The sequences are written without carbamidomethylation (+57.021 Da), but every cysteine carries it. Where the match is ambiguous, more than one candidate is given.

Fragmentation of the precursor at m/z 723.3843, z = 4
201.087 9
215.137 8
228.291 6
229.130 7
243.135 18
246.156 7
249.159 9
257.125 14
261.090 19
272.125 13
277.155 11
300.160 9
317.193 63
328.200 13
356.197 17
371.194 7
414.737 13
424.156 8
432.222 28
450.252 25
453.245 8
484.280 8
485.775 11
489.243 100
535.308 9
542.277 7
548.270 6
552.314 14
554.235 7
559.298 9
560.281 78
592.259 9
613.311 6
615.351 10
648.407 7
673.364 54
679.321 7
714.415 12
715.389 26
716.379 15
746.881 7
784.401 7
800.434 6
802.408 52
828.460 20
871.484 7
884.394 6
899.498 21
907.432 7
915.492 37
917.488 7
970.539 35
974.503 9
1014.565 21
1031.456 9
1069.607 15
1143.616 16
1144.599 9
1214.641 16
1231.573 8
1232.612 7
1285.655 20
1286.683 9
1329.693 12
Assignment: VGAGAPVYLAAVMEYLAAEVLELAGN[+0.9840]AAR
ID confidence: 0.99
PTMs: deamidation on N26
Molecular formula: C130H208N32O40S
Mass error: +4.7 ppm
Bonds covered: 20 of 28
Precursor neutral mass: 2889.508 Da
Residues whose order the peaks leave open: V1-A5, M13-E14, Y15-A17, A28-R29
Interpreted peaks: 201.087 is internal-AE, 229.130 is y_2-NH3, 243.135 is internal-LE, 246.156 is y_2, 249.159 is internal-YL-CO, 257.125 is internal-GAGA, 261.090 is internal-ME, 272.125 is y_6-NH3^2+, 277.155 is internal-YL, 317.193 is y_3, 328.200 is a_5, 356.197 is b_5, 371.194 is internal-AAEV, 424.156 is internal-MEY, 432.222 is y_4, 453.245 is b_6, 489.243 is y_5, 552.314 is b_7, 560.281 is y_6, 615.351 is internal-PVYLAA, 673.364 is y_7, 715.389 is b_8, 784.401 is y_8-H2O, 802.408 is y_8, 828.460 is b_9, 899.498 is b_10, 915.492 is y_9, 970.539 is b_11, 1014.565 is y_10, 1069.607 is b_12, 1143.616 is y_11, 1214.641 is y_12, 1329.693 is b_14

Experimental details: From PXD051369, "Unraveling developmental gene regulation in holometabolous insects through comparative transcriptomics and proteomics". The sample analysed here came from Bombyx mori. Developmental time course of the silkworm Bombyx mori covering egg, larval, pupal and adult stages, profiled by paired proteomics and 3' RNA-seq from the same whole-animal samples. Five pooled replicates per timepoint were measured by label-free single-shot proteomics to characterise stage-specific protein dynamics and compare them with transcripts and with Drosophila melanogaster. enzyme=trypsin. Acquired on Orbitrap Exploris 480 with HCD.